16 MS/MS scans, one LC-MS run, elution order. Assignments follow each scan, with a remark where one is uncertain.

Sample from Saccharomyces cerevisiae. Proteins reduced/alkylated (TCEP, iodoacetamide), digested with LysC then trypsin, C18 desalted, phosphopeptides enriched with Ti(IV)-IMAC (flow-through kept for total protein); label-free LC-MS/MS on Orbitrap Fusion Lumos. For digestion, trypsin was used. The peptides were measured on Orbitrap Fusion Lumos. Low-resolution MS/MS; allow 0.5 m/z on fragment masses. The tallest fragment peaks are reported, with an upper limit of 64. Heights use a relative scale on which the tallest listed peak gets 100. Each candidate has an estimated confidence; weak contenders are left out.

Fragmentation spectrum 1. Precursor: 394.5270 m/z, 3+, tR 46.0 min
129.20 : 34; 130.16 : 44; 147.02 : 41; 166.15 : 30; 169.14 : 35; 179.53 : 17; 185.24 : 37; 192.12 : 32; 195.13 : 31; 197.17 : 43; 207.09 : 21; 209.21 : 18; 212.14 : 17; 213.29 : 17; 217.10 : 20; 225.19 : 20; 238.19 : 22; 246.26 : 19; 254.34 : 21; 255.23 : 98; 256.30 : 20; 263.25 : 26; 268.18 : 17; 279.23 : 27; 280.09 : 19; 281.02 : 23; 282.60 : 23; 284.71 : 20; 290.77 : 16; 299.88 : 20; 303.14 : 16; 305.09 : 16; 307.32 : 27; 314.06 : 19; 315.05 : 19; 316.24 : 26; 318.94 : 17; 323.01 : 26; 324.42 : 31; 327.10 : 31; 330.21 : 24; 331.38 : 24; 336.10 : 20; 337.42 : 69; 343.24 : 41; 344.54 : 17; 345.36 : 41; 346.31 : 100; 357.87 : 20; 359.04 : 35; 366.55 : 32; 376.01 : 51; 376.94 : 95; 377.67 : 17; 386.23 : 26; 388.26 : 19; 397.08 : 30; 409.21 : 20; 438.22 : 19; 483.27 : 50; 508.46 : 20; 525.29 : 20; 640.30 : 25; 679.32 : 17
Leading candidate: none found
Neutral mass: 1180.559 Da

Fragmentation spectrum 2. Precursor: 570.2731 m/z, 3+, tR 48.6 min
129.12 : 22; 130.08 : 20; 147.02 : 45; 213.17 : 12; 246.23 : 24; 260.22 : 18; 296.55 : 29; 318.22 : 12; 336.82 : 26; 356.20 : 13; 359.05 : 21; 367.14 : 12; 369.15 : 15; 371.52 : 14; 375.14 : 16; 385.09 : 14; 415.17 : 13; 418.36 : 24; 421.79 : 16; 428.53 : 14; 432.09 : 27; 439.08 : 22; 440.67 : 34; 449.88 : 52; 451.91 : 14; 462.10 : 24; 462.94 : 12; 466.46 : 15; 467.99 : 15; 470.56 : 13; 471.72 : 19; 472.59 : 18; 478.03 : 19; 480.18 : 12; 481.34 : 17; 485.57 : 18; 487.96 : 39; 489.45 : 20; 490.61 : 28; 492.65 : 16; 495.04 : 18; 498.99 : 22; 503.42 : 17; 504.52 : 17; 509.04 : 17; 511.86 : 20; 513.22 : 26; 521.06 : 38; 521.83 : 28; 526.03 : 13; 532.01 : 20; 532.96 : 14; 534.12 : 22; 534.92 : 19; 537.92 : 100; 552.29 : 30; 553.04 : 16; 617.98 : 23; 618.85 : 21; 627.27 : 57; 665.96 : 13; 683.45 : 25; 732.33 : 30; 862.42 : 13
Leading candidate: RKAPS[+79.9663]NNEDEEIVK
Probability correct: 80%
Other candidates: something else, 20%
Neutral mass: 1707.797 Da
Matched peaks: y1 (147.02), y2 (246.23), y3 (359.05), y6 (732.33), b3 (356.20), b8++ (489.45), b8-H3PO4++ (440.67), b11-H3PO4++ (627.27), b12-H3PO4++ (683.45), a1 or y1-H2O (129.12), y8++ or y4 (487.96), precursor-H3PO4+++ (537.92)

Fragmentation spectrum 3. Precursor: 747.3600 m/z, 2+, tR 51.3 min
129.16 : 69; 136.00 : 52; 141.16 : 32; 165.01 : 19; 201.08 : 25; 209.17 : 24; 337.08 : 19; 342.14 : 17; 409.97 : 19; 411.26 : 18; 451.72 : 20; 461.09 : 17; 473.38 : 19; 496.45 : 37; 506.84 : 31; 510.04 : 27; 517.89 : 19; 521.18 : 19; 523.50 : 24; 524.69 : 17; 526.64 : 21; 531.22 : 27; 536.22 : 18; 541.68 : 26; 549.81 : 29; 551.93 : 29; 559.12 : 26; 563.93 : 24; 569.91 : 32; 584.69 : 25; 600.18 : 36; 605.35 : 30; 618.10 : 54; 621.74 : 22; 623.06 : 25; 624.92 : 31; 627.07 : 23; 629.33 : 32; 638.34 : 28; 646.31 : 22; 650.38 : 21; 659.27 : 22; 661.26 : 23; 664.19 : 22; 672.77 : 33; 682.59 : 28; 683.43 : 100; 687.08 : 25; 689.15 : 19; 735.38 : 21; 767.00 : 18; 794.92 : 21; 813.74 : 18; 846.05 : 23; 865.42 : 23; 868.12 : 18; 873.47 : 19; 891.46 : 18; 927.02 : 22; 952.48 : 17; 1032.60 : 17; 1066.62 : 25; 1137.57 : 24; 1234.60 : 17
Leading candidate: SATPANSSNGANFQK
Probability correct: 90%
Elemental formula: C61H96N20O24
Calculated mass: 1492.6906 Da
Neutral mass: 1492.705 Da
Matched peaks: y4 (536.22), y6 (664.19), y8 (865.42), y9 (952.48), y10 (1066.62), y11 (1137.57), y12 (1234.60), y12++ (618.10), b7 (629.33), y1-H2O (129.16), y6-H2O (646.31), b2-H2O (141.16)

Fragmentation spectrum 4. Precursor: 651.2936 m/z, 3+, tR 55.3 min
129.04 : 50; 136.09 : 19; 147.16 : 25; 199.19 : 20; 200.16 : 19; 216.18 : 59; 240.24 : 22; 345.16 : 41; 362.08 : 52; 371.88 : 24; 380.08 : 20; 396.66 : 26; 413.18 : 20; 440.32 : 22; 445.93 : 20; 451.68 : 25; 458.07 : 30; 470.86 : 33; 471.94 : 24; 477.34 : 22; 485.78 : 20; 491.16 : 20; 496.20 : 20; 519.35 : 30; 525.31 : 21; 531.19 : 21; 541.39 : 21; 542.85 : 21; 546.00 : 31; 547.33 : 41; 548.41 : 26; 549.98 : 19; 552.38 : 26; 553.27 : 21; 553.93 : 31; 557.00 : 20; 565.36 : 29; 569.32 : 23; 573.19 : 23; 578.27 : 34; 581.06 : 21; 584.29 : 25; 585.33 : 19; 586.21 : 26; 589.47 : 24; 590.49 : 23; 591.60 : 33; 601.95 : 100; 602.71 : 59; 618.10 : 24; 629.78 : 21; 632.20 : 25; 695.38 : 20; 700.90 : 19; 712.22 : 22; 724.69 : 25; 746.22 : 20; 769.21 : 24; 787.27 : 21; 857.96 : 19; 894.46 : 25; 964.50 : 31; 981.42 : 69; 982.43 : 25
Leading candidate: TNELEGNNVSSNDSESQK
Probability correct: 99%
Elemental formula: C75H122N24O37
Calculated mass: 1950.8403 Da
Neutral mass: 1950.859 Da
Matched peaks: y1 (147.16), y3 (362.08), y4 (491.16), y5 (578.27), y8 (894.46), y9 (981.42), b2 (216.18), b3 (345.16), b4 (458.07), b11++ (573.19), y1-H2O (129.04), b4-H2O (440.32), b5-H2O (569.32), b9-H2O++ (477.34), y9 isotope (982.43)

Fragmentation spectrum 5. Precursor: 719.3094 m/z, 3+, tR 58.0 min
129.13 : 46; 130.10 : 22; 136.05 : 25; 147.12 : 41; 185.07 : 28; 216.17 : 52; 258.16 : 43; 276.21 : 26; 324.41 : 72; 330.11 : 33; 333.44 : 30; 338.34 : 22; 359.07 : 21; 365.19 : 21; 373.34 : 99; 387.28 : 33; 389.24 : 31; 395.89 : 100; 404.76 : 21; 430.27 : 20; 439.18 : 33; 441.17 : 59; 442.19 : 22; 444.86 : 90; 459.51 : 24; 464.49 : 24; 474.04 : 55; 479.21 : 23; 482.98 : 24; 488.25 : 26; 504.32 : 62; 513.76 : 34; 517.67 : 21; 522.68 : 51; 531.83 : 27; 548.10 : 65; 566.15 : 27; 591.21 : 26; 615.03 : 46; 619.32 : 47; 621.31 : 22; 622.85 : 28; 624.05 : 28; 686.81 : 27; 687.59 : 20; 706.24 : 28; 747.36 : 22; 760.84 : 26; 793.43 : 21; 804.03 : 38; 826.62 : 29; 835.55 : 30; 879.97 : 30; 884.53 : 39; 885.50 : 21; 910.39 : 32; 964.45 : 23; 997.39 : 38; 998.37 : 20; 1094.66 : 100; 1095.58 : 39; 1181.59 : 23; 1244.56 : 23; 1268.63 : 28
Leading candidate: T[+79.9663]RSNPHDSSPSYQDDLEK
Probability correct: 85%
Other candidates: TRS[+79.9663]NPHDSSPSYQDDLEK, 10%
Localization is not certain.
Elemental formula: C85H131N26O38P
Calculated mass: 2154.8855 Da
Neutral mass: 2154.906 Da
Matched peaks for the leading candidate: y1 (147.12), y2 (276.21), y3 (389.24), y4 (504.32), y5 (619.32), y6 (747.36), y7 (910.39), y8 (997.39), y9 (1094.66), y9++ (548.10), y10 (1181.59), y10++ (591.21), y11 (1268.63), b7++ (444.86), b8++ (488.25), b9++ (531.83), b15++ (884.53), y1-H2O (129.13), b4-H3PO4 (441.17), b6-H3PO4++ (338.34), b7-H3PO4++ (395.89), b8-H3PO4++ (439.18), b9-H3PO4 (964.45), b9-H3PO4++ (482.98), b9-H2O++ (522.68), b15-H3PO4++ (835.55), b6++ or b10+++ (387.28), precursor-H3PO4+++ (686.81), imm(Y) (136.05), b4-H3PO4 isotope (442.19), y8 isotope (998.37), y9 isotope (1095.58)

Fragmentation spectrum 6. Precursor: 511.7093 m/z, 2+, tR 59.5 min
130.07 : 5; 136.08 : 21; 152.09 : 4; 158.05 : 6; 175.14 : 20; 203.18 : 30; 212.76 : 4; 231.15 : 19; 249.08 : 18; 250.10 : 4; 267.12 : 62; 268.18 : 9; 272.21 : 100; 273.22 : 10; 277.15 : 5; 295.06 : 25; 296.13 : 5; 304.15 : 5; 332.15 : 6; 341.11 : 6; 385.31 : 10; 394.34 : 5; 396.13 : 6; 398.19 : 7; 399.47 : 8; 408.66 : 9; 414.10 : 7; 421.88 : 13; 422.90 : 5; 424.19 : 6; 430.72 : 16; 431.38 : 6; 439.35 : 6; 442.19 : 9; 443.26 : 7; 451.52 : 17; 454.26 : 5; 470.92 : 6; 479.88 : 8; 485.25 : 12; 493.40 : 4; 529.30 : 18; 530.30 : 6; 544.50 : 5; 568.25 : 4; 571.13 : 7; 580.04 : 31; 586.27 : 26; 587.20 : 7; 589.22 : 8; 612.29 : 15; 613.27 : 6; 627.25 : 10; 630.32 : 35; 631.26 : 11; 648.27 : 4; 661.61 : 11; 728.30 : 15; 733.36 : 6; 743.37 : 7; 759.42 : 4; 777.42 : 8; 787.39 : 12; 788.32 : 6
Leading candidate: M[+15.9949]FTSTS[+79.9663]PR
Probability correct: 95%
Elemental formula: C39H64N11O17PS
Calculated mass: 1021.3940 Da
Neutral mass: 1021.404 Da
Matched peaks: y1 (175.14), y2 (272.21), y5 (627.25), y6 (728.30), b2 (295.06), b3 (396.13), y1-NH3 (158.05), y3-H3PO4 (341.11), y4-H3PO4 (442.19), y5-H3PO4 (529.30), y6-H3PO4 (630.32), y7-H3PO4 (777.42), b2-H2O (277.15), a2 (267.12), y5-H3PO4 isotope (530.30), y6-H3PO4 isotope (631.26)

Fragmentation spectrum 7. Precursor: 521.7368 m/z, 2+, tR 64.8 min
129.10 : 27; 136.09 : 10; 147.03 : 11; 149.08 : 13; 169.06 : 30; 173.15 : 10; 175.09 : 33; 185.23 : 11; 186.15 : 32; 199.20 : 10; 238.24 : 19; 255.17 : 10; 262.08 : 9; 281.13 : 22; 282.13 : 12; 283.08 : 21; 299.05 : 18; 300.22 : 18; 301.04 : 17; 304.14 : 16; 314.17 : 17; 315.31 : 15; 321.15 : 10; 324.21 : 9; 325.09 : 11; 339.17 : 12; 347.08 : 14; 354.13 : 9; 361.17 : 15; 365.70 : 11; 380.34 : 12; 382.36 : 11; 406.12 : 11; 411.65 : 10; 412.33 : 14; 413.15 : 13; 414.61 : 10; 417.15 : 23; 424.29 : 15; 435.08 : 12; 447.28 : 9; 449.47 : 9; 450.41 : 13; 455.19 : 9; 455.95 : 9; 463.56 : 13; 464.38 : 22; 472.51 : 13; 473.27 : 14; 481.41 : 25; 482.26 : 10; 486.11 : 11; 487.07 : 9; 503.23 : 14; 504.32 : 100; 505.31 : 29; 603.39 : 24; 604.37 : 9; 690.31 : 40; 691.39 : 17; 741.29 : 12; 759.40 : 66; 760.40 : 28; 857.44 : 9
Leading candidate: GQS[+79.9663]SVSLER
Probability correct: 90%
Other candidates: GQSS[+79.9663]VSLER, 10%
Localization is not certain.
Elemental formula: C38H68N13O19P
Calculated mass: 1041.4492 Da
Neutral mass: 1041.459 Da
Matched peaks for the leading candidate: y1 (175.09), y2 (304.14), y3 (417.15), y4 (504.32), y5 (603.39), y6 (690.31), y7 (857.44), b2 (186.15), y7-H3PO4 (759.40), b2-NH3 (169.06), b3-H3PO4 (255.17), a3 (325.09), y4 isotope (505.31), y5 isotope (604.37), y6 isotope (691.39), y7-H3PO4 isotope (760.40)

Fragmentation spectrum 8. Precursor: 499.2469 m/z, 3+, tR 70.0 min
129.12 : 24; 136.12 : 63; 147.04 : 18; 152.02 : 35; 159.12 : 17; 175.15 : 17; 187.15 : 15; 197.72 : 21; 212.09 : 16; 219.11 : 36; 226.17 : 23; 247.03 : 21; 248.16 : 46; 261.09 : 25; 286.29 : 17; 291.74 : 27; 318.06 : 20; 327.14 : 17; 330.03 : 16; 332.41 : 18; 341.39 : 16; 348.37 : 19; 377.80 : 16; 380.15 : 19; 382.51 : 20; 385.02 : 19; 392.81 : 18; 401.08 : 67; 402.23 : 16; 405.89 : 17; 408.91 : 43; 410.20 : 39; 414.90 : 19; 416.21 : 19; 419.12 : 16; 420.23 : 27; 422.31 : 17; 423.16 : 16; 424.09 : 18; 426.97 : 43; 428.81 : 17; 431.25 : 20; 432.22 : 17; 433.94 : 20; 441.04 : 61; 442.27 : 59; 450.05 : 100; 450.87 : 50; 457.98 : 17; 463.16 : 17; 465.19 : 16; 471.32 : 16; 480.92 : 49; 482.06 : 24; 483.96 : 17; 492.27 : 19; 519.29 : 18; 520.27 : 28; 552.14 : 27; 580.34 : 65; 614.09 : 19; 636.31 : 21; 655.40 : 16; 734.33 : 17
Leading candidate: no confident match
Neutral mass: 1494.719 Da

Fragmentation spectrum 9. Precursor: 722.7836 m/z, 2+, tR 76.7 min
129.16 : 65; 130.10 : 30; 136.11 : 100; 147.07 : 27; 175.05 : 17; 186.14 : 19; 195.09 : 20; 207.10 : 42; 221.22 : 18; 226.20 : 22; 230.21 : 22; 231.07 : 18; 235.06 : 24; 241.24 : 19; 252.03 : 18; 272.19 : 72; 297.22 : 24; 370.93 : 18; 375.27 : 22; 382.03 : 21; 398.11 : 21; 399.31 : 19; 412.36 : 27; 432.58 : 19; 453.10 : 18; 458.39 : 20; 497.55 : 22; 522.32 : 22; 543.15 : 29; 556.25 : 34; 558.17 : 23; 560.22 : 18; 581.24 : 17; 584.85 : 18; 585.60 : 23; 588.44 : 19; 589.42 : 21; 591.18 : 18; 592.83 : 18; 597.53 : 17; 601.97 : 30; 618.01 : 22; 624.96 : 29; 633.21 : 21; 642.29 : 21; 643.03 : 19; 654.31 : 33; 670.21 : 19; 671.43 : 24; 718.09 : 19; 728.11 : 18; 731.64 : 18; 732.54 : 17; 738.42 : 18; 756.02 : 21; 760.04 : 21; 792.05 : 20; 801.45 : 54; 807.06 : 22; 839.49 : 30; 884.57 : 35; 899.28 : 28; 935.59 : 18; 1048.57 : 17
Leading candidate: no reliable match
Neutral mass: 1443.553 Da

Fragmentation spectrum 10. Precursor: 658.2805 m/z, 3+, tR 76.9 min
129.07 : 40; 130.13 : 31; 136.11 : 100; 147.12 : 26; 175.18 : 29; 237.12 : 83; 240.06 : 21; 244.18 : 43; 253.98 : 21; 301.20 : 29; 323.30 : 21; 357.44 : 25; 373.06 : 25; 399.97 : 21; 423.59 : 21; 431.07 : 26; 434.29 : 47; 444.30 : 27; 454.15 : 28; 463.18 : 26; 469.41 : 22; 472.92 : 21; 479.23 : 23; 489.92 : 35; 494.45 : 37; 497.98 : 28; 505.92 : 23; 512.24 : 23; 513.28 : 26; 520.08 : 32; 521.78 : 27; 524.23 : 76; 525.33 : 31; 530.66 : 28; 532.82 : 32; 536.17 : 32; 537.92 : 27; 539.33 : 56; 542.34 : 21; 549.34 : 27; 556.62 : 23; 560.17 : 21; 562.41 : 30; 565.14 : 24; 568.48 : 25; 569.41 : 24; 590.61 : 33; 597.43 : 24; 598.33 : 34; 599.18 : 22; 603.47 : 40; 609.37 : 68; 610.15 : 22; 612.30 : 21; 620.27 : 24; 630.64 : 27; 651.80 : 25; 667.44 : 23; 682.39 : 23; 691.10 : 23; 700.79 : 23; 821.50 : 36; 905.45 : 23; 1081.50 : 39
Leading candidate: no reliable match
Neutral mass: 1971.820 Da

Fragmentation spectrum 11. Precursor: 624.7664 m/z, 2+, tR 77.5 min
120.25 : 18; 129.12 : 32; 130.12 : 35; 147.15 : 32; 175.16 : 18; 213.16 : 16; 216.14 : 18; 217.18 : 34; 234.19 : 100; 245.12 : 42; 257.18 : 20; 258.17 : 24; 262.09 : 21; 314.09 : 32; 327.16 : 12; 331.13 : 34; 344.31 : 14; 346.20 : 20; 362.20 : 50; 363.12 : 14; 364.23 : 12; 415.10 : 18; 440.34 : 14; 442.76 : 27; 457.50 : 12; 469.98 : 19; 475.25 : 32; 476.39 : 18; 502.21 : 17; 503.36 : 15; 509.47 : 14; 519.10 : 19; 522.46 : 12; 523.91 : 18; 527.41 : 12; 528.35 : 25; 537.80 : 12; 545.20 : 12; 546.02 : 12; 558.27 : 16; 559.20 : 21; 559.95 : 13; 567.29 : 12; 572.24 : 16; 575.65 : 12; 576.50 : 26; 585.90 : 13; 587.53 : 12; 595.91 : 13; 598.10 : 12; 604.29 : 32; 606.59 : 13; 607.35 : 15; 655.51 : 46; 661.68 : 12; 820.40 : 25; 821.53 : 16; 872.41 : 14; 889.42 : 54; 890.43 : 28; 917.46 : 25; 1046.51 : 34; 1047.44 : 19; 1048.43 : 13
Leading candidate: NFS[+79.9663]SEELSQK
Probability correct: 95%
Elemental formula: C49H78N13O23P
Calculated mass: 1247.5071 Da
Neutral mass: 1247.518 Da
Matched peaks: y1 (147.15), y3 (362.20), y4 (475.25), y5 (604.29), y7 (820.40), b2 (262.09), y1-H2O (129.12), y2-H2O (257.18), y2-NH3 (258.17), y8-H3PO4 (889.42), b2-NH3 (245.12), b3-H3PO4 (331.13), a2 (234.19), y3 isotope (363.12), y7 isotope (821.53), y8-H3PO4 isotope (890.43)

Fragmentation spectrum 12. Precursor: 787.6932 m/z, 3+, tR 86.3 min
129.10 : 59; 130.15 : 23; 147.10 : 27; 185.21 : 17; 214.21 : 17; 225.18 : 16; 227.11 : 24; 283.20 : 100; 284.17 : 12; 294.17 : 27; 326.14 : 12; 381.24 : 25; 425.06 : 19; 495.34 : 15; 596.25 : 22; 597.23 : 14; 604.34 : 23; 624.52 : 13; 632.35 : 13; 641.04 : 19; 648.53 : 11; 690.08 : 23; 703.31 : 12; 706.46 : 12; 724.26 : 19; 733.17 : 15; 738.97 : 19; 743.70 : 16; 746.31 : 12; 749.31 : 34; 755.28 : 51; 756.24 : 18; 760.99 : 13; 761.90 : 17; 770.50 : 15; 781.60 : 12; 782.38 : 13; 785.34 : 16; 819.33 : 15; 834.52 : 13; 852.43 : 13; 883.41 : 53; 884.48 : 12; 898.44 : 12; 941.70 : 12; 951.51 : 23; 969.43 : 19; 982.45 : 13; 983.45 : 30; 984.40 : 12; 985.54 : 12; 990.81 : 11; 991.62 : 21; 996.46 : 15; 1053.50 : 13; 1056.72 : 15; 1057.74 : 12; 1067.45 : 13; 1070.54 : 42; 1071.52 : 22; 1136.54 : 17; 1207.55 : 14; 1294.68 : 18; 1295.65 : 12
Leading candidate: RGSPS[+79.9663]FGNLASHSMQQTNSFK
Probability correct: 85%
Other candidates: RGS[+79.9663]PSFGNLASHSMQQTNSFK, 15%
Localization is not certain.
Elemental formula: C96H150N31O35PS
Calculated mass: 2360.0369 Da
Neutral mass: 2360.058 Da
Matched peaks for the leading candidate: y1 (147.10), y2 (294.17), y3 (381.24), y4 (495.34), y5 (596.25), y6 (724.26), y7 (852.43), y8 (983.45), y9 (1070.54), y10 (1207.55), y10++ (604.34), y11 (1294.68), b2 (214.21), b5++ (283.20), b9 (996.46), b10 (1067.45), b15++ (819.33), b18++ (990.81), y9-NH3 (1053.50), b8-H3PO4 (785.34), b9-H3PO4 (898.44), b13-H3PO4++ (641.04), b14-H2O++ (746.31), b15-H3PO4++ (770.50), b16-H3PO4++ (834.52), a1 or y1-H2O (129.10), b13++ or b19+++ (690.08), b16++ or b8 (883.41), y8 isotope (984.40), y9 isotope (1071.52), y11 isotope (1295.65)

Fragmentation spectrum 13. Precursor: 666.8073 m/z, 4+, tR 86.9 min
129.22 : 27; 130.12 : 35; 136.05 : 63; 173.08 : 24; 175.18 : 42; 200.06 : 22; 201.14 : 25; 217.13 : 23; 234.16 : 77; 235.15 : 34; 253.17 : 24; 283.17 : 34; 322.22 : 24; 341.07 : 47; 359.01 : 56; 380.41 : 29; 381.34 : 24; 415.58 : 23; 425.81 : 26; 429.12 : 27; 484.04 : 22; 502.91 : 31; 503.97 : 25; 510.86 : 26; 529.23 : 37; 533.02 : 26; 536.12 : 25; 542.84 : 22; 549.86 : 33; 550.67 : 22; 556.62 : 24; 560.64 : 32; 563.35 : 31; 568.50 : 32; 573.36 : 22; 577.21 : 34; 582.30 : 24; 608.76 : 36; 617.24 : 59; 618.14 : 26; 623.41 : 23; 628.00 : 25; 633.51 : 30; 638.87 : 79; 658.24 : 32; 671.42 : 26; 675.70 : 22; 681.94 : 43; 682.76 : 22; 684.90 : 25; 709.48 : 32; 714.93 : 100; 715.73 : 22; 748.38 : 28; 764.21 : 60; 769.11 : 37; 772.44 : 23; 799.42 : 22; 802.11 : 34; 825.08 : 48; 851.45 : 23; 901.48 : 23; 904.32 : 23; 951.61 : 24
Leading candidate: unidentified
Neutral mass: 2663.200 Da

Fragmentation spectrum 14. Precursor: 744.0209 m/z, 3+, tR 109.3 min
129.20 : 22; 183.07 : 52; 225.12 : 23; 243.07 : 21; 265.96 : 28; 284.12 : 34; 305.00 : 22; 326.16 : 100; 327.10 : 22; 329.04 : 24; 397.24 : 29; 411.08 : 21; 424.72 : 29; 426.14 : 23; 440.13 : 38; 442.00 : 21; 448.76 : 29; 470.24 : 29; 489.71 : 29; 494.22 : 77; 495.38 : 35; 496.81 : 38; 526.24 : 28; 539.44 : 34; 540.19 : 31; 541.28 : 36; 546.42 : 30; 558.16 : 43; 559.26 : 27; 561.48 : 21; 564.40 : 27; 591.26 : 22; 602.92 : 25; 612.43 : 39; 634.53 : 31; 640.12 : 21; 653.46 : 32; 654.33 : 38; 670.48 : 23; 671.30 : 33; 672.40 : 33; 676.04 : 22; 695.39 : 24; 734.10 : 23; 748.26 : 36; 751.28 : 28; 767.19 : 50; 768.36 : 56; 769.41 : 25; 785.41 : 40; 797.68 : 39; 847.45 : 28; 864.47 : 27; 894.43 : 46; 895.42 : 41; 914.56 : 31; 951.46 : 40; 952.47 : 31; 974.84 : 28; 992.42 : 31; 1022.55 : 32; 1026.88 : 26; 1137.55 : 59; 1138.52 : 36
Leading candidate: QNSNNINPLDAGPSFS[+79.9663]PLHK
Probability correct: 95%
Elemental formula: C93H145N28O34P
Calculated mass: 2229.0216 Da
Neutral mass: 2229.041 Da
Matched peaks: y2 (284.12), y3 (397.24), y4 (494.22), y7 (895.42), y8 (992.42), y8++ (496.81), y17+++ (634.53), b2 (243.07), b5 (558.16), b6 (671.30), b11++ (591.26), b2-H2O (225.12), b4-H2O (426.14), b5-H2O (540.19), b15++ or b7 (785.41), y8-H3PO4 or y16++ (894.43)

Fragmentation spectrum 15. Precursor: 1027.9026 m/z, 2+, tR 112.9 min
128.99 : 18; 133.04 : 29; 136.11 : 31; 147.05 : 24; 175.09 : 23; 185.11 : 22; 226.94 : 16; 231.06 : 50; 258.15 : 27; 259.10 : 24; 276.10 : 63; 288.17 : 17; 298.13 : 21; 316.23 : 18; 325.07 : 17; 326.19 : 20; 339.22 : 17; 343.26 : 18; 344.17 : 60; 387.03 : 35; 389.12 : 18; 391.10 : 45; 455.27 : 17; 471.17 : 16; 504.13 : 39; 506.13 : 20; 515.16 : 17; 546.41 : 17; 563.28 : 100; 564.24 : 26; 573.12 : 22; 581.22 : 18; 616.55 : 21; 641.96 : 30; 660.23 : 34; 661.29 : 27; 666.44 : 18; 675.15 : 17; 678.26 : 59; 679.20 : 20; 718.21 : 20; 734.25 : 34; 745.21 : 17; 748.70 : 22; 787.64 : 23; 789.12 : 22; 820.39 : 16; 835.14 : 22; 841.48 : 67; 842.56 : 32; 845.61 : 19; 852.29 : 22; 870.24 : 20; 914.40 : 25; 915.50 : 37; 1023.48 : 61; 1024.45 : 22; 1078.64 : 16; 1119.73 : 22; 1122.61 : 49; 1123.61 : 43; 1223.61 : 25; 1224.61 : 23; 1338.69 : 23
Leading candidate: DDLC[+57.0215]DDTVS[+79.9663]IYDGTEEK
Probability correct: 95%
Elemental formula: C80H124N19O40PS
Calculated mass: 2053.7711 Da
Neutral mass: 2053.791 Da
Matched peaks: y1 (147.05), y2 (276.10), y4 (506.13), y5 (563.28), y6 (678.26), y7 (841.48), b2 (231.06), b3 (344.17), b4 (504.13), b6 (734.25), b7 (835.14), y2-H2O (258.15), y9-H3PO4 (1023.48), y10-H3PO4 (1122.61), y11-H3PO4 (1223.61), y12-H3PO4 (1338.69), b3-H2O (326.19), a3 (316.23), imm(Y) (136.11), y5 isotope (564.24), y6 isotope (679.20), y7 isotope (842.56), y9-H3PO4 isotope (1024.45), y10-H3PO4 isotope (1123.61), y11-H3PO4 isotope (1224.61)

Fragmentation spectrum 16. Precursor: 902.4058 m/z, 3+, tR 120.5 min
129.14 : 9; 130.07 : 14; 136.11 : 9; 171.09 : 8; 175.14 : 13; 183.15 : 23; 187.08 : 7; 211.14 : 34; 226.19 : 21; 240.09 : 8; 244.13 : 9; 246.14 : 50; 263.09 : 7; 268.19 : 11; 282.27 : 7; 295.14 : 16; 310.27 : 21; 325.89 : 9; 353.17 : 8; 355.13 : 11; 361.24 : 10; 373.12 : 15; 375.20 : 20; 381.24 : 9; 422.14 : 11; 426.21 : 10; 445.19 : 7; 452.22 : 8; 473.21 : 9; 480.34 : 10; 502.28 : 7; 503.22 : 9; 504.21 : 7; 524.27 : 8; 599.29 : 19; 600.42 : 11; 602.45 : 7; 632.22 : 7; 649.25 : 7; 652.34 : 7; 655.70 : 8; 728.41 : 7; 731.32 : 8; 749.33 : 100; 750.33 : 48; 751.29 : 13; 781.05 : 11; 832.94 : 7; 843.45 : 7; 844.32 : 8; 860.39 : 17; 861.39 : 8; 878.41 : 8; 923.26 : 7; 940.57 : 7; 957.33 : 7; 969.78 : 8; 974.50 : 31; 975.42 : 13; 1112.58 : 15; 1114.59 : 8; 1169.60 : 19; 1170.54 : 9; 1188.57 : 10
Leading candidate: VAPLVYEEENFEGSS[+79.9663]PQPQYDAR
Probability correct: 75%
Other candidates: VAPLVYEEENFEGS[+79.9663]SPQPQYDAR, 20%
Localization is not certain.
Neutral mass: 2704.196 Da
Matched peaks for the leading candidate: y1 (175.14), y2 (246.14), y3 (361.24), y4 (524.27), y5 (652.34), y6 (749.33), y6++ (375.20), y8 (974.50), b2 (171.09), b3 (268.19), b4 (381.24), b5 (480.34), y6-H2O (731.32), y7-NH3 (860.39), a3 (240.09), a4 (353.17), imm(Y) (136.11), y6 isotope (750.33), y7-NH3 isotope (861.39), y8 isotope (975.42)